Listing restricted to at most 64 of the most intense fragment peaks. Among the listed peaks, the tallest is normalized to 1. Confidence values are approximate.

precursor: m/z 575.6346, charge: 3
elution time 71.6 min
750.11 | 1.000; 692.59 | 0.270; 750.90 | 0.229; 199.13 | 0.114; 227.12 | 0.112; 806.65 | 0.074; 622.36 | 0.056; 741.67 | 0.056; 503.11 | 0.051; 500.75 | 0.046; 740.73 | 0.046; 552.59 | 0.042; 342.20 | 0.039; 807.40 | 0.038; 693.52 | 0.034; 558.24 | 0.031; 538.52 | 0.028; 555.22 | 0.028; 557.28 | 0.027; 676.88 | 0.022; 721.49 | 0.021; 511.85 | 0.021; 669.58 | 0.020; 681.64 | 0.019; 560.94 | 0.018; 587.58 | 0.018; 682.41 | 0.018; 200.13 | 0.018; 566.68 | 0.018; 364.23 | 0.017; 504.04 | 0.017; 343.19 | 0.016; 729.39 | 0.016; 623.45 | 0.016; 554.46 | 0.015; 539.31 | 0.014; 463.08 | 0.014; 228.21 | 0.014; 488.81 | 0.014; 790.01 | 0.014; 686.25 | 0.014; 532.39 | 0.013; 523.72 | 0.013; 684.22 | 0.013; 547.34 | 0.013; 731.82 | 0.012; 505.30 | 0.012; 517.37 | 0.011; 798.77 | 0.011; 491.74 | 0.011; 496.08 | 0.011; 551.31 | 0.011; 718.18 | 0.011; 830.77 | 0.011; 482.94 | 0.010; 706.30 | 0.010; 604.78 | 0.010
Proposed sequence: LLDPLEGPFVFDNVK and a sodium ion in place of a proton (+21.982 Da), position not fixed by the fragments - strong, 90%
Source protein: Uncharacterized protein (Tb08.5H5.480, Q57UJ2)
Species: Trypanosoma brucei
Observed mass: 1723.882 Da
Interpreted peaks:
750.11 | 1.000 (y(13)++); 692.59 | 0.270 (y(12)++); 750.90 | 0.229 (?); 199.13 | 0.114 (a(2)); 227.12 | 0.112 (b(2)); 806.65 | 0.074 (y(14)++); 622.36 | 0.056 (y(5)); 741.67 | 0.056 (?); 503.11 | 0.051 (?); 500.75 | 0.046 (?); 740.73 | 0.046 (?); 552.59 | 0.042 (?); 342.20 | 0.039 (?); 807.40 | 0.038 (?); 693.52 | 0.034 (?); 558.24 | 0.031 (?); 538.52 | 0.028 (?); 555.22 | 0.028 (?); 557.28 | 0.027 (?); 676.88 | 0.022 (?); 721.49 | 0.021 (y(6)); 511.85 | 0.021 (y(9)++); 669.58 | 0.020 (?); 681.64 | 0.019 (?); 560.94 | 0.018 (?); 587.58 | 0.018 (?); 682.41 | 0.018 (?); 200.13 | 0.018 (?); 566.68 | 0.018 (?); 364.23 | 0.017 (?); 504.04 | 0.017 (?); 343.19 | 0.016 (?); 729.39 | 0.016 (?); 623.45 | 0.016 (y(5) isotope); 554.46 | 0.015 (?); 539.31 | 0.014 (?); 463.08 | 0.014 (?); 228.21 | 0.014 (?); 488.81 | 0.014 (?); 790.01 | 0.014 (?); 686.25 | 0.014 (?); 532.39 | 0.013 (?); 523.72 | 0.013 (?); 684.22 | 0.013 (?); 547.34 | 0.013 (?); 731.82 | 0.012 (?); 505.30 | 0.012 (?); 517.37 | 0.011 (?); 798.77 | 0.011 (?); 491.74 | 0.011 (?); 496.08 | 0.011 (?); 551.31 | 0.011 (?); 718.18 | 0.011 (?); 830.77 | 0.011 (?); 482.94 | 0.010 (?); 706.30 | 0.010 (?); 604.78 | 0.010 (?)

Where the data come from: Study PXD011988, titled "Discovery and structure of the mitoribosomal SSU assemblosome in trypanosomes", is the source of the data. Source organism: Trypanosoma brucei brucei TREU927. Recorded for this sample: strain: TREU927; material: affinity-purified mitoribosomal small subunit assembly intermediate. Protein digestion was performed with trypsin. The data come from LTQ Orbitrap Elite. The fragment scans are low resolution (about ±0.5 m/z).